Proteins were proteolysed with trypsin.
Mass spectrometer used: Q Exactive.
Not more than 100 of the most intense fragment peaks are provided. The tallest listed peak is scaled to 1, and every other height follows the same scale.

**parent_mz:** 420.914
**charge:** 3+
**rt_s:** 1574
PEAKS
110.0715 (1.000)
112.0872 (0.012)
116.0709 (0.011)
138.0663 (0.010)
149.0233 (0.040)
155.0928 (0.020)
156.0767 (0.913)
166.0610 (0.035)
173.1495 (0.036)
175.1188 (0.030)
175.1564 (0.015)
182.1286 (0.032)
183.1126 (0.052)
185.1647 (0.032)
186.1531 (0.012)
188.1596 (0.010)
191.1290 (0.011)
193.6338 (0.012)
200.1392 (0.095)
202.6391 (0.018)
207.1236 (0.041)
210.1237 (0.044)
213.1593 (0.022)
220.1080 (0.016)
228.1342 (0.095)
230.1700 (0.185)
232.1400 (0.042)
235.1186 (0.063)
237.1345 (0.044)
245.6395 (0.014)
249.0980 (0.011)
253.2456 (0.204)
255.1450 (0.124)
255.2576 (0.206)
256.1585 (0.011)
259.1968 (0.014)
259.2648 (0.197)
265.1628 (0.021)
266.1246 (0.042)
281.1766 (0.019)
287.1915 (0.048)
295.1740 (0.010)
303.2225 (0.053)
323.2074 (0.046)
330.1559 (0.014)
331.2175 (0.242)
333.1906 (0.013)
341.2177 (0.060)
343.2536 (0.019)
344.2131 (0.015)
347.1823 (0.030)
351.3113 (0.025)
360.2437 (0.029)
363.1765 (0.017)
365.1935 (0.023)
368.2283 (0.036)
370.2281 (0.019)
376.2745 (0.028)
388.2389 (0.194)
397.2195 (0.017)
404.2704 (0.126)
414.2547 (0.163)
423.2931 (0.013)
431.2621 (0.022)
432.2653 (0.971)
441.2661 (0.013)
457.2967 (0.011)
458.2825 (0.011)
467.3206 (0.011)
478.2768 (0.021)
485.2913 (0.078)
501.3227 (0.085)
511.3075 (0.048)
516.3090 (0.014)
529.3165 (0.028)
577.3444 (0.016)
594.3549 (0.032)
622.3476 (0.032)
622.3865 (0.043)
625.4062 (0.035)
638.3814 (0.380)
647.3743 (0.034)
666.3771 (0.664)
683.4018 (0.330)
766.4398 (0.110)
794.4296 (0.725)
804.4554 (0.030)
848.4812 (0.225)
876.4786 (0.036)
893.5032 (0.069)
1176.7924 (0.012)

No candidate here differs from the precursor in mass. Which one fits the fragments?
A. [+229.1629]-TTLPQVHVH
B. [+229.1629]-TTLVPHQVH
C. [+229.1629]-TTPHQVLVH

C, which is [+229.1629]-TTPHQVLVH.

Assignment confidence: 99%
Peak labels: 156.0767 y1; 255.1450 y2; 368.2283 y3; 331.2175 b1; 432.2653 b2; 529.3165 b3; 666.3771 b4; 794.4296 b5; 893.5032 b6; 138.0663 y1-H2O; 237.1345 y2-H2O; 414.2547 b2-H2O; 511.3075 b3-H2O; 876.4786 b6-NH3; 303.2225 a1; 404.2704 a2; 501.3227 a3; 638.3814 a4; 766.4398 a5; 185.1647 int(VL-CO); 200.1392 int(QV-CO); 207.1236 int(PH-CO); 213.1593 int(VL); 228.1342 int(QV); 235.1186 int(PH); 266.1246 int(HQ); 341.2177 int(QVL); 363.1765 int(PHQ); 365.1935 int(HQV); 478.2768 int(HQVL); 110.0715 immonium H; 230.1700 intact tag